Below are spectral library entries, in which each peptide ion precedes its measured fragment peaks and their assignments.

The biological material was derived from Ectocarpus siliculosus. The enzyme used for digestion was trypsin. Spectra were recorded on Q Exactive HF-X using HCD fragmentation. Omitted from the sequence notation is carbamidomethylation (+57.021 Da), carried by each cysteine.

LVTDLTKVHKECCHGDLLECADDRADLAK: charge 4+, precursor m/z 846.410
330.1658 12 internal-TDL
331.2340 35 y3
337.2013 15 y6²⁺
375.1499 40
376.1539 44
394.7151 35 y7²⁺
429.2327 17 b4
567.7612 12 y10²⁺
741.3369 13
788.4153 11 y7
793.0157 19
793.3703 55 y27⁴⁺
793.6208 74 y27⁴⁺ isotope
793.8715 70 y14-H2O²⁺
818.1357 12 y28⁴⁺
818.3821 23 y28⁴⁺ isotope
818.6367 29 y28⁴⁺ 2nd isotope
828.3868 11
829.3845 39
831.3875 23 y15²⁺
838.3868 24
838.7052 28
839.3642 14
841.0271 11
841.8939 23 prec-H2O⁴⁺
842.1736 24
842.3984 34
842.6543 26
871.3840 15 y22³⁺
899.9174 17 y16²⁺
914.0909 22 y23³⁺
947.7675 49 y24³⁺
948.1161 51
985.4703 28 y25³⁺
986.1160 28
1004.4726 12
1018.1364 44 b26³⁺
1018.7874 42
1019.1520 22
1023.8080 24 y26³⁺
1043.4608 11
1051.4797 13
1051.7988 21
1052.1677 26
1052.4666 23
1055.8414 18 b27³⁺
1056.1488 22
1056.5164 19
1056.8235 17
1057.4850 100 y27³⁺
1060.4685 15
1060.9929 11
1079.5217 29 b28³⁺
1079.8319 32
1116.4849 11
1124.4685 11 y19²⁺
1124.9949 22
1134.5060 13 y10
1257.0503 16 y21²⁺
1258.5176 11
1263.5594 15 y11
1298.0693 10 y22-NH3²⁺
1298.6052 21
1299.5671 11
Estimated confidence: high